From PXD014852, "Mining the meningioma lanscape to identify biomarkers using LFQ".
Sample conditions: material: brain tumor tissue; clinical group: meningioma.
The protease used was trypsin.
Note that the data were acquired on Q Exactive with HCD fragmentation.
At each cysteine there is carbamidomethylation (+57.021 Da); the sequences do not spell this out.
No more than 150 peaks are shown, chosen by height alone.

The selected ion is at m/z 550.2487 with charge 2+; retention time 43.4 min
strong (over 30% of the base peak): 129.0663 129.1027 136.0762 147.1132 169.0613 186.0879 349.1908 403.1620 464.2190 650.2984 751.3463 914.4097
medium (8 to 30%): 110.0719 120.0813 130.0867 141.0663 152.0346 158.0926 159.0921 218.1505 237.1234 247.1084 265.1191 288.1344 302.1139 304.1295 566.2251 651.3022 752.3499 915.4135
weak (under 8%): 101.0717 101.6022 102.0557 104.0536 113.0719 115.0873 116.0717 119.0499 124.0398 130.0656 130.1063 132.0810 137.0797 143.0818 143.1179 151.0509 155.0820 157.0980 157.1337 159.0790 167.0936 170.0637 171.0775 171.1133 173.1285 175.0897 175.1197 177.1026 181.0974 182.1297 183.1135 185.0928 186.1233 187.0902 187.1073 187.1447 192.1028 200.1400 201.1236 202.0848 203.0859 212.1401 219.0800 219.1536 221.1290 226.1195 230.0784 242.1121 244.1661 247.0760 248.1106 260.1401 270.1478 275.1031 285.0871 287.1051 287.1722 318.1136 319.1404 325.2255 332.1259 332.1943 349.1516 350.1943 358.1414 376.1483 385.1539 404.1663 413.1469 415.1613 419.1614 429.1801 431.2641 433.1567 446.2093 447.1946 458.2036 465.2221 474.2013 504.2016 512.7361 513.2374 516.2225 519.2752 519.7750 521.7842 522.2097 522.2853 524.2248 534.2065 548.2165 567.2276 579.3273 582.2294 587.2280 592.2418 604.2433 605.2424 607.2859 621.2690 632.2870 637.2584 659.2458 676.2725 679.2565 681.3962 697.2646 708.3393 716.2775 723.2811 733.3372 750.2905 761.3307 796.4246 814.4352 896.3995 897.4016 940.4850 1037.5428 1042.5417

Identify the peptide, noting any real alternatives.
GQYTWDMAK - 99%

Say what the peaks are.
101.0717	Q immonium
104.0536	M immonium
129.1027	y1-H2O+
130.0867	y1-NH3+
130.1063	y1-H2O+ 13C
136.0762	Y immonium
137.0797	Y immonium 13C
147.1132	y1+
158.0926	a2+
159.0921	W immonium
169.0613	b2-NH3+
170.0637	b2-NH3+ 13C
175.0897	int MA-CO
186.0879	b2+
187.0902	b2+ 13C
200.1400	y2-H2O+
201.1236	y2-NH3+
203.0859	int MA
218.1505	y2+
219.0800	int DM-CO
219.1536	y2+ 13C
237.1234	int YT-CO
247.0760	int DM
247.1084	int YT-H2O
248.1106	int YT-H2O 13C
260.1401	int TW-CO
265.1191	int YT
288.1344	int TW
302.1139	int WD
318.1136	int DMA
332.1259	b3-NH3+
349.1516	b3+
349.1908	y3+
350.1943	y3+ 13C
385.1539	int TWD-H2O
403.1620	int TWD
404.1663	int TWD 13C
433.1567	int WDM
446.2093	y4-H2O+
447.1946	y4-NH3+
464.2190	y4+
465.2221	y4+ 13C
512.7361	y8-H2O++
513.2374	y8-H2O++ 13C
534.2065	int TWDM
566.2251	int YTWD
567.2276	int YTWD 13C
632.2870	y5-H2O+
650.2984	y5+
651.3022	y5+ 13C
733.3372	y6-H2O+
751.3463	y6+
752.3499	y6+ 13C
896.3995	y7-H2O+
897.4016	y7-H2O+ 13C
914.4097	y7+
915.4135	y7+ 13C